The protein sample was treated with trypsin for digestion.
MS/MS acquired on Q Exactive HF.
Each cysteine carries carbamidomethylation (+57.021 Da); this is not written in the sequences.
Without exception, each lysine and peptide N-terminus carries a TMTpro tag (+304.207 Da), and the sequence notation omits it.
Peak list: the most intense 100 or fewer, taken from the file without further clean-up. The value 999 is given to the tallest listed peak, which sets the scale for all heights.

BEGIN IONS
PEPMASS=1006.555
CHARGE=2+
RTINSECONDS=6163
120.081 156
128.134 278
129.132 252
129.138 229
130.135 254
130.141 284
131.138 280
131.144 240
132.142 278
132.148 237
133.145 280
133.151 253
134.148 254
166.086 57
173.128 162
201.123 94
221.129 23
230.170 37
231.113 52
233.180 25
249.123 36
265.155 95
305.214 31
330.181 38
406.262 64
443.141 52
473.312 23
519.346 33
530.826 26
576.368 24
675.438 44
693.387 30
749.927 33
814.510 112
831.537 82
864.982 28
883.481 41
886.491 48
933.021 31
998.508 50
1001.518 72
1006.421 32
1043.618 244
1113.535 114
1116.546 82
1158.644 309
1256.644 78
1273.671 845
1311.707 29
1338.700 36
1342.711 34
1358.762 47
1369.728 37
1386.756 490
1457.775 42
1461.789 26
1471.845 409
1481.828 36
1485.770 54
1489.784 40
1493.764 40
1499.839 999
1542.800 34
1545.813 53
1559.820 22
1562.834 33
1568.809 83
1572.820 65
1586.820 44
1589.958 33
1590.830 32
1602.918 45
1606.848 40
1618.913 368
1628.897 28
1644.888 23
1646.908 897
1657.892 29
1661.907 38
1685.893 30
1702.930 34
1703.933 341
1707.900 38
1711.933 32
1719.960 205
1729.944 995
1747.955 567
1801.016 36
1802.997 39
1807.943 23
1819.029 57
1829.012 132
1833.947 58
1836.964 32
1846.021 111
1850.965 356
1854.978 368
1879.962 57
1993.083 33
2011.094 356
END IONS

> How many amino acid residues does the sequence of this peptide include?
15 amino acid residues.

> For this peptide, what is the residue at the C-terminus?
F = phenylalanine.

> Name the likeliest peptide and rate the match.
TLGVRPDDDLLFTVF, probability 99%

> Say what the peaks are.
166.086: y1, 265.155: y2, 1493.764: y13, 1606.848: y14, 406.262: b1, 519.346: b2, 576.368: b3, 675.438: b4, 831.537: b5, 1043.618: b7, 1158.644: b8, 1273.671: b9, 1386.756: b10, 1499.839: b11, 1646.908: b12, 1747.955: b13, 814.510: b5-NH3, 1256.644: b9-NH3, 1369.728: b10-NH3, 1481.828: b11-H2O, 1628.897: b12-H2O, 1729.944: b13-H2O, 1829.012: b14-H2O, 1358.762: a10, 1471.845: a11, 1618.913: a12, 1719.960: a13, 173.128: int(TV-CO), 201.123: int(TV), 221.129: int(FT-CO), 231.113: int(FT-H2O), 249.123: int(FT), 443.141: int(PDDD), 120.081: imm(F), 305.214: cleaved tag, 128.134: reporter ion, 129.132: reporter ion, 129.138: reporter ion, 130.135: reporter ion, 130.141: reporter ion, 131.138: reporter ion, 131.144: reporter ion, 132.142: reporter ion, 132.148: reporter ion, 133.145: reporter ion, 133.151: reporter ion, 134.148: reporter ion

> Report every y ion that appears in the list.
y1, y2, y13 and y14.